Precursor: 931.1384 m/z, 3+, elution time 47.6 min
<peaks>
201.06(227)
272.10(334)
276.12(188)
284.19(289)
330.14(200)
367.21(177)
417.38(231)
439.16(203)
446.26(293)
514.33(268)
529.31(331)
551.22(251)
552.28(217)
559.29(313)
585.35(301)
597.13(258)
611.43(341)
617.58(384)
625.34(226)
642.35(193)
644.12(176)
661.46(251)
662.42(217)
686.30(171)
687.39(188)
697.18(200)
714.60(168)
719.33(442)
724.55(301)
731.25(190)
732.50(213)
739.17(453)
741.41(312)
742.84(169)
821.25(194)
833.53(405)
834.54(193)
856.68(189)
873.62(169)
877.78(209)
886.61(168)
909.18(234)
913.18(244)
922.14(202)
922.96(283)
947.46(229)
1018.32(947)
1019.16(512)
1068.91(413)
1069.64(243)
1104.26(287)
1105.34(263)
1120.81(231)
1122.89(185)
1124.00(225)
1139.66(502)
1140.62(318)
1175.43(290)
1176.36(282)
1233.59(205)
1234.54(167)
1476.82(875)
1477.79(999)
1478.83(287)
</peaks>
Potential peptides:
1) AEELAAATPNSFIPGQ[Deamidated]FVNPANPAVHK, probability 0.90
Modifications: deamidation on Q16
Theoretical neutral mass: 2790.3977 Da
Mass error: -1.5 ppm
Backbone bonds with an ion: 13 of 26
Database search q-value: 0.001
Protein: Cysteine synthase (Ccel_3186, B8I0F0)
Location: 132-158
Annotation:
<peaks>
201.06(227) <b2>
272.10(334) <?>
276.12(188) <y5++>
284.19(289) <y2>
330.14(200) <b3>
367.21(177) <?>
417.38(231) <y8++>
439.16(203) <?>
446.26(293) <?>
514.33(268) <b5>
529.31(331) <?>
551.22(251) <y5>
552.28(217) <?>
559.29(313) <?>
585.35(301) <b6>
597.13(258) <?>
611.43(341) <?>
617.58(384) <?>
625.34(226) <?>
642.35(193) <?>
644.12(176) <?>
661.46(251) <?>
662.42(217) <?>
686.30(171) <?>
687.39(188) <?>
697.18(200) <?>
714.60(168) <?>
719.33(442) <?>
724.55(301) <?>
731.25(190) <?>
732.50(213) <?>
739.17(453) <y14++>
741.41(312) <?>
742.84(169) <?>
821.25(194) <?>
833.53(405) <y8>
834.54(193) <y8 isotope>
856.68(189) <?>
873.62(169) <b17++>
877.78(209) <?>
886.61(168) <?>
909.18(234) <?>
913.18(244) <?>
922.14(202) <?>
922.96(283) <b18++>
947.46(229) <y9>
1018.32(947) <y19++>
1019.16(512) <?>
1068.91(413) <y20++>
1069.64(243) <?>
1104.26(287) <y21++>
1105.34(263) <?>
1120.81(231) <?>
1122.89(185) <?>
1124.00(225) <?>
1139.66(502) <y22++>
1140.62(318) <?>
1175.43(290) <y23++>
1176.36(282) <?>
1233.59(205) <?>
1234.54(167) <?>
1476.82(875) <y14>
1477.79(999) <y14 isotope>
1478.83(287) <?>
</peaks>

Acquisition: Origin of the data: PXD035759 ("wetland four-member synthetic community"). Conditions of this sample: organism: Ruminiclostridium cellulolyticum + Desulfovibrio vulgaris + Methanospirillum hungatei + Methanosaeta concilii; strain: H10 + Hildenborough + JF-1 + GP6; material: cells (quad-culture cell pellet); medium: modified VM medium with 10 g/L cellulose. Proteins were proteolysed with trypsin. Instrument used: LTQ Orbitrap Elite. Fragmentation used: HCD. Fragments were measured at unit resolution, so match them within 0.5 m/z.